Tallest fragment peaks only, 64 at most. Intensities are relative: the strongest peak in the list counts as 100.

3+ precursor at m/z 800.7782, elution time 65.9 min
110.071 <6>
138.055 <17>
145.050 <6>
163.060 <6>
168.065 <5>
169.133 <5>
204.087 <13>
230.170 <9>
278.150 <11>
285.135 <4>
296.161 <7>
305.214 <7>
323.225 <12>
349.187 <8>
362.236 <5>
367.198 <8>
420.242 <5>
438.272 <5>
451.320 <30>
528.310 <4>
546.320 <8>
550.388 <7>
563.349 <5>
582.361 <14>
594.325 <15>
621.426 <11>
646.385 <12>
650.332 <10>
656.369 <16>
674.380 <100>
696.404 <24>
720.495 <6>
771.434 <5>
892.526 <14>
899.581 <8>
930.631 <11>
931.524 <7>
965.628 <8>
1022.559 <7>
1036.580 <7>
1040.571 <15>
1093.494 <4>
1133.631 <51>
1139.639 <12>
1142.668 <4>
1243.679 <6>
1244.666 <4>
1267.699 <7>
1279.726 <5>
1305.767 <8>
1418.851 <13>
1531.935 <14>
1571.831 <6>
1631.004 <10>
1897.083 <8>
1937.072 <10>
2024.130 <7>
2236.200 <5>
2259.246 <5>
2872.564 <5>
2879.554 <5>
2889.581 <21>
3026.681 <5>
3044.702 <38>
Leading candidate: [TMTpro]-GPSQPPTAVQPSGPVNMK[TMTpro] (99%)
PTMs: a TMTpro tag on the N-terminus and a TMTpro tag on K18
Calculated monoisotopic mass: 2399.3128 Da
Mass error: -0.0 ppm
Explained intensity: 53%
Fragment annotation: 674.380 -> b4; 1133.631 -> y8; 451.320 -> y1; 696.404 -> y3; 656.369 -> b4-H2O; 594.325 -> PPTAVQ internal; 1040.571 -> b8; 582.361 -> y2; 892.526 -> y5; 646.385 -> a4; 1139.639 -> b9; 278.150 -> PPT-H2O internal; 367.198 -> PPTA internal; 546.320 -> b3; 1022.559 -> b8-H2O; 1267.699 -> b10; 296.161 -> PPT internal; 1036.580 -> y7; 305.214 -> intact tag; 1243.679 -> y9-H2O; 362.236 -> b1; 771.434 -> b5; 1244.666 -> y9-NH3; 528.310 -> b3-H2O

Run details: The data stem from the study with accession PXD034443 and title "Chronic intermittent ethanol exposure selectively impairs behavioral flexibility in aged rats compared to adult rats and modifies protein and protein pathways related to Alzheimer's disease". Species sampled: Rattus norvegicus. Conditions of this sample: material: hippocampus; time: young adult (8 weeks old at start); tmt mix: ethanol gavage and water gavage rats; fraction: 6. The proteins were cleaved with trypsin. The mass spectrometer was Q Exactive HF.